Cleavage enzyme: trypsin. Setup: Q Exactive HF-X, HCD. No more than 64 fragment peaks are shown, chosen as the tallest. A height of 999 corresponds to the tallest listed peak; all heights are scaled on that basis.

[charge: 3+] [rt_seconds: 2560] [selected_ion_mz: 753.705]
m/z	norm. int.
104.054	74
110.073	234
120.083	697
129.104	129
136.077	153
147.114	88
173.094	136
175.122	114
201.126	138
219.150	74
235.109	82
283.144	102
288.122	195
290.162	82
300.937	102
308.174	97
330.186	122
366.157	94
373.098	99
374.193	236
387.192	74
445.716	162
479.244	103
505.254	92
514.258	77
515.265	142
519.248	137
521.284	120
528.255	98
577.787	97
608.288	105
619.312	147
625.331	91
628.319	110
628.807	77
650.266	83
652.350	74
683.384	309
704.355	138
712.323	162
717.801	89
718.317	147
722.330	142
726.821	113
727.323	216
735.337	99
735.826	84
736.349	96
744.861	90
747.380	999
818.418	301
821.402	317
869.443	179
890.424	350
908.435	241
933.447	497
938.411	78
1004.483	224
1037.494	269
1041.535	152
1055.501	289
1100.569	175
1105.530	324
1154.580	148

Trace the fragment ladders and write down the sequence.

The precursor appears at m/z 753.705 with charge 3+; its neutral mass is 2258.093 Da.

y series | from C-terminus | start H2O + H+ (19.018):
y1 147.114: +128.096 = K
y ion 521.284: +374.170 = a gap that this step does not resolve
y ion 747.380: +226.096 = a gap that could be E + P
y ion 818.418: +71.038 = A
y ion 933.447: +115.029 = D
y ion 1004.483: +71.036 = A
y ion 1105.530: +101.047 = T
Step from the last y ion to MH+: 1153.57 = a gap that this step does not resolve

Take a proton (1.007) as the start and read the b series from the N-terminus:
b ion 366.157: +365.150 = a gap that this step does not resolve
b ion 479.244: +113.087 = L/I
b ion 608.288: +129.044 = E
b ion 722.330: +114.042 = N
b ion 821.402: +99.072 = V
b ion 908.435: +87.033 = S
b ion 1055.501: +147.066 = F
b ion 1154.580: +99.079 = V

Combined: [365.150 Da]LENVSFVTADA[226.096 Da][374.170 Da]K. These steps give only the mass of each gap. Leu and Ile weigh the same, so both are written L.

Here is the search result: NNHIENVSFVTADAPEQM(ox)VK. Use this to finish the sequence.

Gap 365.150 -> NNH (365.145)
Gap 226.096 -> PE (226.095)
Gap 374.170 -> QM(ox)V (374.162)
The whole peptide comes to 2258.064 Da, against 2258.093 measured.

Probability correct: 0.99
Ion assignments: 104.054 is immonium M; 110.073 is immonium H; 120.083 is immonium F; 129.104 is y1-H2O; 147.114 is y1; 173.094 is internal-TA; 201.126 is internal-VT; 235.109 is internal-SF; 288.122 is internal-TAD; 366.157 is b3; 374.193 is y6^2+; 387.192 is internal-VTAD; 445.716 is b8-H2O^2+; 479.244 is b4; 519.248 is b9-H2O^2+; 521.284 is y4; 528.255 is b9^2+; 577.787 is b10^2+; 608.288 is b5; 619.312 is b11-H2O^2+; 628.319 is b11^2+; 683.384 is y6-CH4SO; 722.330 is b6; 747.380 is y6; 818.418 is y7; 821.402 is b7; 869.443 is y8-CH4SO; 890.424 is b8-H2O; 908.435 is b8; 933.447 is y8; 1004.483 is y9; 1037.494 is b9-H2O; 1041.535 is y10-CH4SO; 1055.501 is b9; 1105.530 is y10; 1154.580 is b10